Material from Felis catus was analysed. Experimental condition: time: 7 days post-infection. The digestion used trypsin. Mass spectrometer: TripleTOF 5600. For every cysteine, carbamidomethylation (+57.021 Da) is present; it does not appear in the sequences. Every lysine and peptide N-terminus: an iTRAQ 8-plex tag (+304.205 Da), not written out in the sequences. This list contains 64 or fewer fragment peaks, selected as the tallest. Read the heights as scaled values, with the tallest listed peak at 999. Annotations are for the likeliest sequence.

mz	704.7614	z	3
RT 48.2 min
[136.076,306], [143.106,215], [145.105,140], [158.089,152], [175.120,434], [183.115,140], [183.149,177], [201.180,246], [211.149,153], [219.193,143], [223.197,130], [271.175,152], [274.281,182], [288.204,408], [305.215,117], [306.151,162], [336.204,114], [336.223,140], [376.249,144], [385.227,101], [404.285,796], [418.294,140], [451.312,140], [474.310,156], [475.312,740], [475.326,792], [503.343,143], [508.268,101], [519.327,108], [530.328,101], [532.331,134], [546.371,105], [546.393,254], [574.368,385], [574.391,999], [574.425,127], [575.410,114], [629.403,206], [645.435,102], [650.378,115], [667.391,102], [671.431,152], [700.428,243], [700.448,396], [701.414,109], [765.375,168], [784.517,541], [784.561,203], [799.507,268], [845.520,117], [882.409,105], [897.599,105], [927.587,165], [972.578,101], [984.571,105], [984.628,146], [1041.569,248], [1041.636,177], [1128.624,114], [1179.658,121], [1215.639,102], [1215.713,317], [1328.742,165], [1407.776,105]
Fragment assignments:
- y1 +R, 175.120
- y2 +L, 288.204
- y4 +LE, 530.328
- y5 +V, 629.403
- y6 +A, 700.428
- y7 +V, 799.507
- y9 +GQ, 984.571
- y11 +SG, 1128.624
- y12 +S, 1215.639
- y13 +L, 1328.742
- b1 +V, 404.285
- b2 +A, 475.312
- b3 +V, 574.391
- b4 +P, 671.431
- b5 +L, 784.517
- b6 +L, 897.599
- b7 +S, 984.628
- y1-NH3, 158.089
- y2-NH3, 271.175
- a3, 546.393
Possible identities:
1. VAVPLLSSGGQVAVLELR (confidence 99%)
Theoretical neutral mass: 2111.2621 Da | Matched intensity: 45% | Backbone bonds with an ion: 14 of 17 | Source protein: Coronin (LOC101093982, A0ABI7WHQ9) | Species: Felis catus | Order taken from the database: S8-G9, G10-Q11, L15-E16